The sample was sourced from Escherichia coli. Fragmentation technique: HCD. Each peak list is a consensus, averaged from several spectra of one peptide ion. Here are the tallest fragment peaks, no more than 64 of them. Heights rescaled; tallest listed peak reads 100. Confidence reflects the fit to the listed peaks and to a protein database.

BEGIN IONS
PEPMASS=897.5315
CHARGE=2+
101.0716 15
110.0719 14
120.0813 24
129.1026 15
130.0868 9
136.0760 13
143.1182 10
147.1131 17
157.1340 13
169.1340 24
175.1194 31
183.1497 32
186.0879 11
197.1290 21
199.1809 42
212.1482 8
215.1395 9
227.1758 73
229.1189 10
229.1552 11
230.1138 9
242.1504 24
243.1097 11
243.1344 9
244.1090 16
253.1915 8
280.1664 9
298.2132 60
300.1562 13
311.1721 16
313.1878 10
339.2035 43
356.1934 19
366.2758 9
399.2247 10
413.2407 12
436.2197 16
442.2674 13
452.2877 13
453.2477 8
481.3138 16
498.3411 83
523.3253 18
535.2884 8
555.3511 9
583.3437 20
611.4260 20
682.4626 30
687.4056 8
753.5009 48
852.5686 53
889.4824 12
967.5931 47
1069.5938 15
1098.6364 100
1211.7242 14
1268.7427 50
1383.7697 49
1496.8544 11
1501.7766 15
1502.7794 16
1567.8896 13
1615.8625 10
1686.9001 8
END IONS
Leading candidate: LLALDGIMDVAAIPLIR
Est. probability: 99%
Molecular formula: C82H144N20O22S
Theoretical neutral mass: 1793.0485 Da
Intensity explained: 60%
Cleavages seen: 13 of 16
Order not fixed by the main ion series: P14-I16
Fragment matches: y10 at 1098.6364 | y4 at 498.3411 | b2 at 227.1758 | b3 at 298.2132 | y8 at 852.5686 | y12 at 1268.7427 | y13 at 1383.7697 | y7 at 753.5009 | y9 at 967.5931 | a2 at 199.1809 | y1 at 175.1194 | y6 at 682.4626 | int(VAA) at 242.1504 | y5 at 611.4260 | b6 at 583.3437 | y4-NH3 at 481.3138 | y11 at 1211.7242 | int(ALD) at 300.1562 | y15 at 1567.8896 | int(LALD) at 413.2407 | y14 at 1496.8544 | int(LDGI) at 399.2247 | int(LD) at 229.1189 | a6 at 555.3511